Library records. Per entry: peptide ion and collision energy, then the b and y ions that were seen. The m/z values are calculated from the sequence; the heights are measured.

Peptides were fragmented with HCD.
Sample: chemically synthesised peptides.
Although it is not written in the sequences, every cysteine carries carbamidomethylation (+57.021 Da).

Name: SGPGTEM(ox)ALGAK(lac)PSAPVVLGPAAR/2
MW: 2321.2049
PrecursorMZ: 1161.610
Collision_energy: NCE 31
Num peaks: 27
175.119 22 y1+
246.156 3 y2+
299.135 4 b4+
317.193 1 y3+
414.246 7 y4+
471.267 26 y5+
584.352 19 y6+
643.308 2 b13++
676.261 12 b7+
683.420 7 y7+
747.298 4 b8+
820.403 1 b17++
860.382 9 b9+
879.541 24 y9+
950.578 5 y10+
988.440 12 b11+
1003.517 5 b21++
1041.057 1 y21++
1134.663 100 y12+
1188.557 13 b12+
1334.779 20 y13+
1372.641 1 b14+
1405.816 11 y14+
1462.838 51 y15+
1575.922 17 y16+
1646.959 10 y17+
1851.952 1 b19+

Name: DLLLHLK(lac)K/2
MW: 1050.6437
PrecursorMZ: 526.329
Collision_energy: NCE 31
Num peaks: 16
147.113 30 y1+
229.118 79 b2+
299.190 5 y4++
342.202 51 b3+
347.229 32 y2+
353.218 2 b6++
355.732 7 y5++
412.274 39 y6++
455.286 15 b4+
592.345 7 b5+
597.372 100 y4+
705.429 6 b6+
710.456 86 y5+
823.540 49 y6+
905.545 4 b7+
936.624 1 y7+

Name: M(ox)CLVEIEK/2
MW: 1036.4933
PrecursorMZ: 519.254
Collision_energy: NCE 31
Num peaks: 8
147.113 100 y1+
276.155 33 y2+
309.179 1 y5++
365.721 2 y6++
389.239 37 y3+
518.282 35 y4+
617.350 68 y5+
730.435 52 y6+

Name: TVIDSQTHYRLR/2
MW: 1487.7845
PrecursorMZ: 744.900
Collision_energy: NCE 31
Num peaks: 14
175.119 100 y1+
201.123 52 b2+
288.203 16 y2+
314.207 28 b3+
429.234 36 b4+
444.304 3 y3+
487.270 23 y7++
516.266 16 b5+
588.299 34 y9++
644.325 17 b6+
882.432 10 b8+
973.533 8 y7+
1175.592 6 y9+
1387.744 1 y11+

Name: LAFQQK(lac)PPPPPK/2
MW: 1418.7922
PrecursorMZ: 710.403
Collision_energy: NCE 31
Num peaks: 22
147.113 28 y1+
185.128 56 b2+
244.166 20 y2+
316.692 2 y6++
332.197 5 b3+
341.218 41 y3+
394.719 1 b6++
438.271 100 y4+
443.245 7 b7++
460.255 5 b4+
480.779 4 y8++
535.324 19 y5+
540.298 5 b9++
588.314 11 b5+
632.377 87 y6+
788.430 1 b6+
832.493 35 y7+
960.551 16 y8+
1079.588 4 b9+
1088.610 2 y9+
1176.641 1 b10+
1235.678 11 y10+

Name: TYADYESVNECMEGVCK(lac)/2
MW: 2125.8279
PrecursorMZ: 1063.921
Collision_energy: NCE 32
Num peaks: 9
265.118 100 b2+
336.155 22 b3+
451.182 71 b4+
614.246 18 b5+
743.288 16 b6+
830.320 8 b7+
1013.397 10 y16++
1198.454 41 y9+
1791.687 7 y14+

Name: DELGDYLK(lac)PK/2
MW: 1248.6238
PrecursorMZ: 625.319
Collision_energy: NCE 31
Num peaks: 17
147.113 51 y1+
244.166 71 y2+
245.077 100 b2+
358.161 13 b3+
444.282 29 y3+
503.284 1 y8++
530.209 3 b5+
552.266 3 b9++
557.366 14 y4+
567.806 1 y9++
693.273 4 b6+
720.429 15 y5+
806.357 5 b7+
835.456 20 y6+
892.477 54 y7+
1005.562 14 y8+
1134.604 1 y9+

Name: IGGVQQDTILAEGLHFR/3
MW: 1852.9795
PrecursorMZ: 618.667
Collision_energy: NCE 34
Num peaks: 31
171.113 15 b2+
175.119 19 y1+
228.134 32 b3+
230.127 3 y3++
286.669 1 y4++
315.180 5 y5++
322.187 15 y2+
327.203 6 b4+
379.701 4 y6++
415.219 10 y7++
455.261 4 b5+
459.246 23 y3+
471.761 8 y8++
528.303 3 y9++
572.330 8 y4+
583.320 2 b6+
629.352 49 y5+
636.341 3 y11++
698.347 4 b7+
700.370 5 y12++
758.394 51 y6+
799.394 10 b8+
829.432 100 y7+
842.444 2 y15++
870.955 4 y16++
912.479 11 b9+
942.516 86 y8+
1055.600 16 y9+
1156.647 17 y10+
1271.674 22 y11+
1399.733 12 y12+

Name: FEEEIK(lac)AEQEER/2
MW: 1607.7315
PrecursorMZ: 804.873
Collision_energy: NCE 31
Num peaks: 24
175.119 18 y1+
277.118 64 b2+
304.162 17 y2+
406.161 23 b3+
433.204 13 y3+
481.233 4 y7++
535.203 29 b4+
537.775 5 y8++
561.263 22 y4+
602.296 1 y9++
648.288 4 b5+
666.818 1 y10++
690.305 30 y5+
731.339 1 y11++
761.342 100 y6+
848.404 1 b6+
919.441 1 b7+
961.458 85 y7+
1048.483 1 b8+
1074.543 36 y8+
1176.542 1 b9+
1203.585 27 y9+
1332.628 20 y10+
1461.670 1 y11+

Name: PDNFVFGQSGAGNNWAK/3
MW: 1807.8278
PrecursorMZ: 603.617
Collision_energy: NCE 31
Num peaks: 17
147.113 100 y1+
213.087 20 b2+
218.150 20 y2+
327.130 27 b3+
404.229 13 y3+
474.198 32 b4+
518.272 17 y4+
573.267 25 b5+
632.315 26 y5+
689.337 18 y6+
720.335 13 b6+
760.374 18 y7+
817.395 25 y8+
904.427 12 y9+
905.415 9 b8+
992.447 3 b9+
1089.507 10 y11+

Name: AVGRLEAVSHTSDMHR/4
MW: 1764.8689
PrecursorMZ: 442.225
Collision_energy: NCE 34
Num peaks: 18
171.113 13 b2+
175.119 72 y1+
222.113 5 y3++
312.178 17 y2+
313.685 4 b6++
373.666 4 y6++
442.196 10 y7++
443.218 43 y3+
485.712 14 y8++
532.595 39 y14+++
558.245 14 y4+
565.618 13 y15+++
570.764 4 y10++
626.362 40 b6+
645.277 65 y5+
746.325 100 y6+
883.384 11 y7+
970.416 12 y8+

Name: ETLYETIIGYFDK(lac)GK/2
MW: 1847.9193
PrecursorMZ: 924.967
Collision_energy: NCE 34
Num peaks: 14
147.113 51 y1+
204.134 15 y2+
231.098 100 b2+
344.182 22 b3+
404.250 52 y3+
507.245 22 b4+
519.277 42 y4+
666.346 38 y5+
886.430 84 y7+
999.515 71 y8+
1112.599 20 y9+
1213.646 29 y10+
1342.689 21 y11+
1505.752 24 y12+

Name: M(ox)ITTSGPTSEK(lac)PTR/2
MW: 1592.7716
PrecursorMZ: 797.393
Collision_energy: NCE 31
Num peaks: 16
175.119 21 y1+
261.127 100 b2+
276.167 5 y2+
362.174 39 b3+
373.219 49 y3+
463.222 5 b4+
494.259 3 y8++
573.336 21 y4+
702.378 1 y5+
789.410 5 y6+
890.458 9 y7+
987.511 26 y8+
1044.532 51 y9+
1131.564 42 y10+
1232.612 26 y11+
1333.659 39 y12+

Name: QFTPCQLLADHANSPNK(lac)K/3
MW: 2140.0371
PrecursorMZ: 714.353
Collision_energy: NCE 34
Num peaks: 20
147.113 68 y1+
276.134 92 b2+
347.229 54 y2+
377.182 50 b3+
461.272 18 y3+
484.251 39 y8++
558.325 98 y4+
577.283 39 y10++
633.826 28 y11++
645.357 59 y5+
690.367 26 y12++
754.397 19 y13++
759.400 71 y6+
830.437 71 y7+
967.496 71 y8+
1082.522 60 y9+
1153.560 100 y10+
1266.644 64 y11+
1379.728 25 y12+
1507.786 9 y13+